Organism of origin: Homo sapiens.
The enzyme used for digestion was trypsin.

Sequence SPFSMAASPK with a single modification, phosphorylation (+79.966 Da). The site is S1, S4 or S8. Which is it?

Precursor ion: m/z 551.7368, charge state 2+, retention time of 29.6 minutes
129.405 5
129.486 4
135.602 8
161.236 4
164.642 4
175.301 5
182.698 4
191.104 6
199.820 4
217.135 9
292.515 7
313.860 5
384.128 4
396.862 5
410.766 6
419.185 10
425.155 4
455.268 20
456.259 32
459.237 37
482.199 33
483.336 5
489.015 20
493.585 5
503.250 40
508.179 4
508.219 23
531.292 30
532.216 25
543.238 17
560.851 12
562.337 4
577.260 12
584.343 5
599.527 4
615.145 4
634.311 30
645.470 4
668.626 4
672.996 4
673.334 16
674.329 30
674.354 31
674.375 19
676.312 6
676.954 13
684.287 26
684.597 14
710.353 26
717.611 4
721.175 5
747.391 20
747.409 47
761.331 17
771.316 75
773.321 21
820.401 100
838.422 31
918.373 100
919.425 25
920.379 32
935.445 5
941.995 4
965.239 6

It is S8, and not S4, that fits b4 at 419.185, y4 at 482.199 and y6 at 684.287. y4 at 482.199, y7 at 771.316 and y8 at 918.373 can be explained by S8 but not by S1. The modification resides on S8; written in full, SPFSMAAS[Phospho]PK.

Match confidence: confident, 99%
Labelled peaks: 820.401 -> y8-H3PO4, 918.373 -> y8, 771.316 -> y7, 459.237 -> y9-H3PO4^2, 482.199 -> y4, 684.287 -> y6, 532.216 -> b5-H2O, 508.219 -> y9^2, 455.268 -> y5-H3PO4, 761.331 -> b8-H3PO4, 673.334 -> y7-H3PO4, 419.185 -> b4